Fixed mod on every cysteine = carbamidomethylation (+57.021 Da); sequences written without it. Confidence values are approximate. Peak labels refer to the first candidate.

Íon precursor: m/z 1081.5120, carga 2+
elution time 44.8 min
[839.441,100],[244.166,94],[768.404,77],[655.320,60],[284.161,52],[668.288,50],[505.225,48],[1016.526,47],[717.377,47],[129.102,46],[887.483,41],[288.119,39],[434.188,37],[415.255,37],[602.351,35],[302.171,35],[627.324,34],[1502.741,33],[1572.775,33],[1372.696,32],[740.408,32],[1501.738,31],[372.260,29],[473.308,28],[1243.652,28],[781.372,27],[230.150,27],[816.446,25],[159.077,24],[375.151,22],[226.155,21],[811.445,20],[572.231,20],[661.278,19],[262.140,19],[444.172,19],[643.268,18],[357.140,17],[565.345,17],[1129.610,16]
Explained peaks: 244.166 [y2]; 372.260 [y3]; 473.308 [y4]; 602.351 [y5]; 717.377 [y6]; 816.446 [y7]; 887.483 [y8]; 1016.526 [y9]; 1129.610 [y10]; 1243.652 [y11]; 1372.696 [y12]; 1501.738 [y13]; 1572.775 [y14]; 159.077 [b2]; 288.119 [b3]; 375.151 [b4]; 661.278 [b7]; 129.102 [y1-H2O]; 226.155 [y2-H2O]; 357.140 [b4-H2O]; 444.172 [b5-H2O]; 572.231 [b6-H2O]; 643.268 [b7-H2O]; 230.150 [int. TK]; 1502.741 [y13 isotope]
ID: TGESSQAEENIEAVDETKPK - 99%
Mods: none; Chemical formula: C88H144N24O39; Theoretical neutral mass: 2161.0023 Da

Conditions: The sample material stems from Homo sapiens. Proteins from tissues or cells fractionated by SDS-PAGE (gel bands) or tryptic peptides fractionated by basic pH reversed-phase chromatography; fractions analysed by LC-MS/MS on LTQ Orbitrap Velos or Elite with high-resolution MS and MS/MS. The sample: clinical group: histologically normal; time: fetal; material: brain; extract: basic reversed-phase peptide fractionation; method: basic reversed-phase fractionation, LTQ Orbitrap Elite; fraction: 16. Fragmentation method: HCD.